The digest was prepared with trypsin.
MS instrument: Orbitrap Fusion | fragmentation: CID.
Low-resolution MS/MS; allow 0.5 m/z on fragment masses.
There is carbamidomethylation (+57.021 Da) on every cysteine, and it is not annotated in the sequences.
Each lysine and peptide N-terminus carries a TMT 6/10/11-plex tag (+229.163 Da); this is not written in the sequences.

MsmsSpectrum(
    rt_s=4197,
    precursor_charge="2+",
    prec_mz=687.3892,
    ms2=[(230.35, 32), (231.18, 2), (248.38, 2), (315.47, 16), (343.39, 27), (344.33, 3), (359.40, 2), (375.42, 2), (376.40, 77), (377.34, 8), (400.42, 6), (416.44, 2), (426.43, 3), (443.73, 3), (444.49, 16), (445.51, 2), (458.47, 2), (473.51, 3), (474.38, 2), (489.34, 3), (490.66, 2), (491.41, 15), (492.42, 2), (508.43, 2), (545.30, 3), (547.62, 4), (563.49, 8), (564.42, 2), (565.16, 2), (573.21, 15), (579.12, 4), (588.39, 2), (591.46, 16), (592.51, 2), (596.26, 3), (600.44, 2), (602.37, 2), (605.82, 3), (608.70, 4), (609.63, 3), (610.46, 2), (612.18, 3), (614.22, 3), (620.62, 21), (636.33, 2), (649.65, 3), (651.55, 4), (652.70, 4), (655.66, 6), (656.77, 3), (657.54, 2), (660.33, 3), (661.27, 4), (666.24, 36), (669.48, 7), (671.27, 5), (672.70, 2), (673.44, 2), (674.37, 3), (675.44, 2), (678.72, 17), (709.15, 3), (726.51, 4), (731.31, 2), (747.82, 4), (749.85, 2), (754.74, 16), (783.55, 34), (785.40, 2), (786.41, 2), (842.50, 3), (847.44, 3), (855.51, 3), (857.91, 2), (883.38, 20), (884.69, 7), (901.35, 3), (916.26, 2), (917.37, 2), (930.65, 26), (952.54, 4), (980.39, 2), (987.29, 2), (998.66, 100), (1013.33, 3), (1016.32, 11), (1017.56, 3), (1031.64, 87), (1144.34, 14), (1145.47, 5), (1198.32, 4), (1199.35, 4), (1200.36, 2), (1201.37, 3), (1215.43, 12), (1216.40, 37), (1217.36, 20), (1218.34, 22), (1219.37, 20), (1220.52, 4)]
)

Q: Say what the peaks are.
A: 998.66 is b6+; 1031.64 is y6+; 376.40 is y1+; 783.55 is y4+; 343.39 is b1+; 930.65 is y5+; 620.62 is y3+; 678.72 is precursor-H2O++; 444.49 is b2+; 591.46 is b3+; 315.47 is a1+; 754.74 is b4+; 491.41 is y2+; 377.34 is y1+ isotope; 563.49 is a3+; 473.51 is y2-H2O+; 426.43 is b2-H2O+; 359.40 is y1-NH3+; 492.42 is y2+ isotope; 445.51 is b2+ isotope; 416.44 is a2+; 592.51 is b3+ isotope

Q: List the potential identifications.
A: ITFYEDK [99%]

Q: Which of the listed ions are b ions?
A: b1, b2, b3, b4 and b6.

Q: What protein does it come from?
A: Gamma-crystallin S (CRYGS, P22914), residues 8 to 14.

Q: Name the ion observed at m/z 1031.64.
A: The peak at m/z 1031.64 is assigned to y6+, which represents the last 6 residues (TFYEDK), charge 1+.

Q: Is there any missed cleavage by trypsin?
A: Zero.